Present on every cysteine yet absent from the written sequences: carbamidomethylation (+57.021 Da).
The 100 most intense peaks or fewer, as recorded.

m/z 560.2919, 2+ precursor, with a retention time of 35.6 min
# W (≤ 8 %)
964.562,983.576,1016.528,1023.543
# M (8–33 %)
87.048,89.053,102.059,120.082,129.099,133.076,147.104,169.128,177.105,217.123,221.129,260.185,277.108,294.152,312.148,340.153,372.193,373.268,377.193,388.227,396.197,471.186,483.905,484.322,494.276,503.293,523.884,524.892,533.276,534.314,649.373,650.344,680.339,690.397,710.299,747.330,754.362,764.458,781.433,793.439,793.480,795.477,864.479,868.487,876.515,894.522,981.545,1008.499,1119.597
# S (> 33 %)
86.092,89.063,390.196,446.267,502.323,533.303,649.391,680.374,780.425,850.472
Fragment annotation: 502.323 y4, 649.391 y5, 780.425 y6, 340.153 b3, 471.186 b4, 484.322 y4-H2O, 120.082 Imm-F, 781.433 y6 isotope
Best candidate: (-17.03)-QDLMFEILK (more likely than not, 80%)
Neutral mass: 1118.569 Da

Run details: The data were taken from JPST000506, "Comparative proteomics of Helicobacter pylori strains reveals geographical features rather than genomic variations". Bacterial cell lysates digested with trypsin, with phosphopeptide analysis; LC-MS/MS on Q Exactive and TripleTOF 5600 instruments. Conditions of this sample: organism: Helicobacter pylori. Digestion of the proteins employed trypsin.